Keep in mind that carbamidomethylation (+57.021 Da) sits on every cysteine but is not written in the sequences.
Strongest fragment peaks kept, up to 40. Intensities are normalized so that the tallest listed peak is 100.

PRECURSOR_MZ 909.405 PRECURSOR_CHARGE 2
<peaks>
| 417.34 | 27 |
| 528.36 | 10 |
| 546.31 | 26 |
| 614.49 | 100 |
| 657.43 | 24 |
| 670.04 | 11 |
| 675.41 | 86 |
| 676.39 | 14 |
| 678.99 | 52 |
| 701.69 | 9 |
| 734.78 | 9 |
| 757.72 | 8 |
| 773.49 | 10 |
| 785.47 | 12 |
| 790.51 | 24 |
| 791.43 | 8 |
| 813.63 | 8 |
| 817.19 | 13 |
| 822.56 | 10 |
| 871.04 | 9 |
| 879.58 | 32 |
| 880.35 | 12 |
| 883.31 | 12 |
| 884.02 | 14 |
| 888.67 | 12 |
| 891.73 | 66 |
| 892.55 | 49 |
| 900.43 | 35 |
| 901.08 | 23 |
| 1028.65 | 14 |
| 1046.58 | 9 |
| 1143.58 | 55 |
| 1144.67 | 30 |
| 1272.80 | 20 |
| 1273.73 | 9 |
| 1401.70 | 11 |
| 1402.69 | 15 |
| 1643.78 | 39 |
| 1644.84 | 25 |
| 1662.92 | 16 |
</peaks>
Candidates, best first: {"GQFEEGHSRDEELER": "99%"}
Modified residues: none; Theoretical neutral mass: 1816.7976 Da; Species: Trypanosoma brucei; Precursor neutral mass: 1816.795 Da; Residues the ladder does not order: G1-Q2, F3-E4, G6-H7, S8-R9, L13-E14
Labelled peaks: y(3) (417.34) | y(4)-18 (528.36) | y(4) (546.31) | y(10)^2 (614.49) | y(5)-18 (657.43) | y(11)-18^2 (670.04) | y(5) (675.41) | y(5) M+1 (676.39) | y(11)^2 (678.99) | y(6)-17 (773.49) | b(7) (785.47) | y(6) (790.51) | y(6) M+1 (791.43) | y(13)^2 (817.19) | b(14)^2 (822.56) | prec-18^2 (900.43) | b(9) (1028.65) | b(10) (1143.58) | b(10) M+1 (1144.67) | b(12) (1401.70) | b(14) (1643.78) | b(14) M+1 (1644.84)

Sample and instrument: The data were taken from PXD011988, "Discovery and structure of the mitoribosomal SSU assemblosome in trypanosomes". Biological source: Trypanosoma brucei brucei TREU927. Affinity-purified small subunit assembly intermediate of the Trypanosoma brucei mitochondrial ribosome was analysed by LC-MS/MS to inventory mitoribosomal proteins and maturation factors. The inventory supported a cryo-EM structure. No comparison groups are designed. The sample: strain: TREU927; material: affinity-purified mitoribosomal small subunit assembly intermediate. Proteins were digested with trypsin. The instrument used was LTQ Orbitrap Elite. Expect fragment mass errors of up to 0.5 m/z.